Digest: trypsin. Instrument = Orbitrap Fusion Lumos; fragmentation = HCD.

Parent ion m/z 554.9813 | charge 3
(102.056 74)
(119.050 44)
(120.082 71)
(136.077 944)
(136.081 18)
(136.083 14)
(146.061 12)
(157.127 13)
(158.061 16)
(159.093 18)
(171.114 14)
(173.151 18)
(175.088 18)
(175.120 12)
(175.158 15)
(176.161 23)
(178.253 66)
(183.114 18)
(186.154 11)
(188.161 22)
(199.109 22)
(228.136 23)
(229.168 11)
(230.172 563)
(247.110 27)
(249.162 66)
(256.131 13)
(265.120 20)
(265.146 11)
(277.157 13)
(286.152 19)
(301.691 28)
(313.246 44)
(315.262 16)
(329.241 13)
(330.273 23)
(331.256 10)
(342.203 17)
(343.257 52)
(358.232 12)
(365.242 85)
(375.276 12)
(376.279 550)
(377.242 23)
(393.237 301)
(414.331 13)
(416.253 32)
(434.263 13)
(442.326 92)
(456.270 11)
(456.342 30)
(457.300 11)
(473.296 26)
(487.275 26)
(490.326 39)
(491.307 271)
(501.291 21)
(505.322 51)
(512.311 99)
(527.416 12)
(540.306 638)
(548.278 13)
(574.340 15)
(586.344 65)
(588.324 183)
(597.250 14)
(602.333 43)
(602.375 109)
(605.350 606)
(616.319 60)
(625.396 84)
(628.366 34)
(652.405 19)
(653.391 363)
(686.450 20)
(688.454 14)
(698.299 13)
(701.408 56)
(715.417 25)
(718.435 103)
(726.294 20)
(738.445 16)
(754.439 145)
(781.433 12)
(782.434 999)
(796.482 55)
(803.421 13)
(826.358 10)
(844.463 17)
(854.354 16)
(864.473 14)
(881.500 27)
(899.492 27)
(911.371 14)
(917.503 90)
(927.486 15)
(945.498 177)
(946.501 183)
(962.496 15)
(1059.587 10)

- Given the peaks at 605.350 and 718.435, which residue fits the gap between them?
  Measured gap 113.085 versus residue mass 113.084: a match to leucine or isoleucine (L/I).

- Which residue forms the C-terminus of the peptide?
  Lysine, i.e. K.

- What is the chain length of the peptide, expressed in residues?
  The peptide is 9 residues long.

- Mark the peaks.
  {"imm. E": 102.06, "imm. F": 120.08, "imm. Y": 136.08, "int(LN)": 228.14, "tag ion": 230.17, "int(YL-CO)": 249.16, "int(YL)": 277.16, "a1": 365.24, "y1": 376.28, "b1": 393.24, "y2-H2O": 473.30, "y2": 491.31, "a2": 512.31, "b2": 540.31, "y3-NH3": 588.32, "y3": 605.35, "a3": 625.40, "b3": 653.39, "y4-NH3": 701.41, "y4": 718.44, "a4": 754.44, "b4": 782.43, "y5-NH3": 864.47, "y5": 881.50, "a5": 917.50, "b5-H2O": 927.49, "b5": 945.50, "b5 isotope": 946.50}

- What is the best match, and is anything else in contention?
  - [TMT6plex]-YFIEYLNDK[TMT6plex] (very high)

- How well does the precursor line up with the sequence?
  Theoretical m/z 554.9763; mass error +9.0 ppm.

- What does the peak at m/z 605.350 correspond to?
  That's y3 at m/z 605.350, in other words the last 3 residues (NDK), charge 1+.

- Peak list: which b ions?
  b1, b2, b3, b4 and b5.

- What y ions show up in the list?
  y1, y2, y3, y4 and y5.